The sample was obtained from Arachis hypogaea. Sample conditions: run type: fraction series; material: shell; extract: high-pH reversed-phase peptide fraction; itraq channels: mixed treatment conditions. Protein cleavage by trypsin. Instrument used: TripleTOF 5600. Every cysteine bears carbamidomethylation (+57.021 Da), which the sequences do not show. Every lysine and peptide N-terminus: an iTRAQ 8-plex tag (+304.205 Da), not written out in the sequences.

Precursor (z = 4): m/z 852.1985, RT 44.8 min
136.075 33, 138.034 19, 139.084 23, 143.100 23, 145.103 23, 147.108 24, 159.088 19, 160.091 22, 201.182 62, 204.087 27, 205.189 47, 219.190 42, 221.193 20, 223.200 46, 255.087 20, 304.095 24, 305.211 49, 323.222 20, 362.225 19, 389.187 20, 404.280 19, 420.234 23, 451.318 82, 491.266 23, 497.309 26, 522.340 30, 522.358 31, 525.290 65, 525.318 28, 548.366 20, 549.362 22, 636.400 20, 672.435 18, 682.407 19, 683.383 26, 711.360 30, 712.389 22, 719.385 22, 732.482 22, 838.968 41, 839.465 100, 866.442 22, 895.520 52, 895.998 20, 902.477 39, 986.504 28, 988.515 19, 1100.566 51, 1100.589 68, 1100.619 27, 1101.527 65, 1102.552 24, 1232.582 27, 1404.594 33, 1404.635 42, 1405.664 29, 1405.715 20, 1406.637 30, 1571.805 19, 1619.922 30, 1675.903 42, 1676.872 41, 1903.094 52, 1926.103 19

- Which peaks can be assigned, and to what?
  451.318: y1
522.358: y2
902.477: y5
1100.566: y7
1619.922: y9
838.968: y10 2+
895.520: y11 2+
1903.094: y12
525.290: b2
986.504: b5
1101.527: b6
1232.582: b7
1404.635: b9
497.309: a2
683.383: a3
304.095: internal DMG
136.075: imm Y
305.211: whole tag

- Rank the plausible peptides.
    GYWQFDMGDVLIGSKPTGYCAK: 99%

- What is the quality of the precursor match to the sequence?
  The theoretical m/z is 852.1989, which gives an error of -0.5 ppm.

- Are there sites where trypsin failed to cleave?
  None present.

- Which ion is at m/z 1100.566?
  m/z 1100.566 is due to y7, that is, the last 7 residues (PTGYCAK), charge 1+.